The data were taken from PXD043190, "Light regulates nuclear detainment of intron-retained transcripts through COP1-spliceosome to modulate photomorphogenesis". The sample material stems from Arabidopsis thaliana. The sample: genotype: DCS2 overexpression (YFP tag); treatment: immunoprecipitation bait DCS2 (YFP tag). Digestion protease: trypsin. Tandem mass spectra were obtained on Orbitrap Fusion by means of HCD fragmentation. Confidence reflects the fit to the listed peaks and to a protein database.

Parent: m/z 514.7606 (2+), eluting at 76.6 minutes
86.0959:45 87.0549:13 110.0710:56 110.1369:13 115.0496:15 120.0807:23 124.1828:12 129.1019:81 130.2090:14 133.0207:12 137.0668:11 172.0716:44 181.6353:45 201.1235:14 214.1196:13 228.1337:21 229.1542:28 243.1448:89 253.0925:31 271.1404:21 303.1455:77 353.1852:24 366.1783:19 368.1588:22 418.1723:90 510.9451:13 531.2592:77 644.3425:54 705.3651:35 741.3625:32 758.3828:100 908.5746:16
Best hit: GGGVNLIDHF [confident]
Molecular formula: C46H69N13O14; Cleavages seen: 7 of 9; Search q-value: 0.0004; Specificity: one end was not made by the enzyme; Order not fixed by the main ion series: H9-F10
Peak assignments: Imm-L/I = 86.0959, a2 = 87.0549, Imm-H = 110.0710, b2 = 115.0496, Imm-F = 120.0807, b3 = 172.0716, int VN = 214.1196, int NL = 228.1337, a4 = 243.1448, int DH = 253.0925, b4 = 271.1404, y2 = 303.1455, int IDH = 366.1783, b5-NH3 = 368.1588, y3 = 418.1723, y4 = 531.2592, y5 = 644.3425, y6-NH3 = 741.3625, y6 = 758.3828